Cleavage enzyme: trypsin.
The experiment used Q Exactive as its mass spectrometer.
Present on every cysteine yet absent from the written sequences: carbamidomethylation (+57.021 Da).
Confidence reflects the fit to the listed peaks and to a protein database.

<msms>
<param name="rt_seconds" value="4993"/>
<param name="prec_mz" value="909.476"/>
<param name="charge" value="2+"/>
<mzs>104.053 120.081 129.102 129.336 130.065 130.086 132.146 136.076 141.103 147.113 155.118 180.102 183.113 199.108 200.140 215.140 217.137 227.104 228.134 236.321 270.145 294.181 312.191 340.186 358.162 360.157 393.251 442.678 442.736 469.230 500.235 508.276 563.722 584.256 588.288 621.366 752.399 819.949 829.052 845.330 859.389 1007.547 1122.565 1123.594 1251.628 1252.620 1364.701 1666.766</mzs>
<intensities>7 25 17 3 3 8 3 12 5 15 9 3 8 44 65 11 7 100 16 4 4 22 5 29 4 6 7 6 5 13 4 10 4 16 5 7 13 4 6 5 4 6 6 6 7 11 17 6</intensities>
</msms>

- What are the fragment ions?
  {"y1 +K": 147.113, "y2 +F": 294.181, "y3 +V": 393.251, "y4 +D": 508.276, "y5 +L": 621.366, "y6 +M": 752.399, "y9 +VGV": 1007.547, "y10 +D": 1122.565, "y11 +E": 1251.628, "y12 +I": 1364.701, "b2 +NL": 228.134, "y1-H2O": 129.102, "y1-NH3": 130.086, "a2": 200.140, "int LPE": 340.186, "int IED": 358.162, "int MLD": 360.157, "int PEIE": 469.230, "int PEIED": 584.256, "imm M": 104.053, "imm F": 120.081}

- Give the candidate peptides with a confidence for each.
  NLPEIEDVGVMLDVFK
How sure: secure